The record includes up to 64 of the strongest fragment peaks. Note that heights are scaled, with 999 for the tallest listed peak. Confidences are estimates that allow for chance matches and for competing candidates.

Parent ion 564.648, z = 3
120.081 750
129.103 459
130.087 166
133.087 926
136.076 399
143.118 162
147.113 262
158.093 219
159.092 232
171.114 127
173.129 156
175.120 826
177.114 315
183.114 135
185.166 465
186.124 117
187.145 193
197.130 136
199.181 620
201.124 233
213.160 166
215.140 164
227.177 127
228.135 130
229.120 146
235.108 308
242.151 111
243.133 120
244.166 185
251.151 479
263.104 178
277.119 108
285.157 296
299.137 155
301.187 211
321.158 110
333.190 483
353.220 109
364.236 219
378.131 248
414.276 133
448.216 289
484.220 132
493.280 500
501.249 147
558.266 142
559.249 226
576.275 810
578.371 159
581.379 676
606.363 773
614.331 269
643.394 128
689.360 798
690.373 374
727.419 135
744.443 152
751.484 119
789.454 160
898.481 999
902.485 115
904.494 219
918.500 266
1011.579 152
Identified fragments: 175.12 [y1] | 333.19 [y3] | 448.22 [y4] | 576.28 [y5] | 689.36 [y6] | 251.15 [b2] | 364.24 [b3] | 493.28 [b4] | 606.36 [b5] | 904.49 [b8] | 158.09 [y1-NH3] | 558.27 [y5-H2O] | 559.25 [y5-NH3] | 578.37 [a5] | 299.14 [internal PSN]
Best hit: LHLELPSNVIQDSAR (secure, 99%)
Formula: C73H122N22O24; Calculated mass: 1690.9002 Da; Explained intensity: 33%; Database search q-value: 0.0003

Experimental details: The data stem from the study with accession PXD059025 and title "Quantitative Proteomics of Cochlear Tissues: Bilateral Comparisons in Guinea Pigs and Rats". Organisms in this study: Rattus norvegicus and Cavia porcellus. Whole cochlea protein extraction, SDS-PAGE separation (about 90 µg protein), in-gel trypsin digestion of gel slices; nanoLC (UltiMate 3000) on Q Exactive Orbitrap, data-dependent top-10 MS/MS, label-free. Conditions of this sample: run type: fraction series; material: cochlea (whole tissue); health: healthy; extract: SDS-PAGE in-gel trypsin digest; fraction: gel slice 2. Proteins were digested with trypsin. Setup: Q Exactive, HCD.